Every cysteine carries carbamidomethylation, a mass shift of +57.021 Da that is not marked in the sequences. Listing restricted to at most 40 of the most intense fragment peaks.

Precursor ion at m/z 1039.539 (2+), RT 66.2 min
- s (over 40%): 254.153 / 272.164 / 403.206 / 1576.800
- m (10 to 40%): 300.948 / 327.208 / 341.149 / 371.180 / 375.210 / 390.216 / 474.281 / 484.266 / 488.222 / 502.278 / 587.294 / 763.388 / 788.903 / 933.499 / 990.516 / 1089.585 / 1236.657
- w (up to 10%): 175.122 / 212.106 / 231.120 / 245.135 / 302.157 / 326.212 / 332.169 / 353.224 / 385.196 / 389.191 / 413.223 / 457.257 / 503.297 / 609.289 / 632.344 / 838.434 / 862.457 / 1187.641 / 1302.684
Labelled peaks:
m/z 175.12: y1
m/z 390.22: y3
m/z 503.30: y4
m/z 632.34: y5
m/z 763.39: y6
m/z 862.46: y7
m/z 933.50: y8
m/z 990.52: y9
m/z 1089.59: y10
m/z 1236.66: y11
m/z 1576.80: y14
m/z 788.90: y14++
m/z 838.43: y15++
m/z 272.16: b3
m/z 403.21: b4
m/z 502.28: b5
m/z 254.15: b3-H2O
m/z 385.20: b4-H2O
m/z 484.27: b5-H2O
m/z 375.21: a4
m/z 474.28: a5
m/z 212.11: internal PN
m/z 231.12: internal MV
m/z 245.14: internal IM
m/z 302.16: internal AVM
m/z 327.21: internal VGAV
m/z 332.17: internal SIM
m/z 341.15: internal PNE
m/z 488.22: internal PNEF
m/z 587.29: internal PNEFV
Candidate sequences:
- ASIMVPNEFVGAVMEISQR (prob. 99%)
Molecular formula: C90H148N24O28S2 | Backbone bonds with an ion: 13 of 18 | Source protein: Elongation factor 4 (lepA, A0A2R7ZZX2) | Location: 415-433 | Protein's organism: Carnobacterium divergens | Observed mass: 2077.063 Da

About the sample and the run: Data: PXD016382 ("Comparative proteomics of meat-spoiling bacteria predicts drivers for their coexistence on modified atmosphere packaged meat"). Sample conditions: material: bacterial cells; medium: meat simulation medium; time: exponential growth phase. The enzyme used for digestion was trypsin. How were the spectra acquired? On Q Exactive HF-X, using HCD.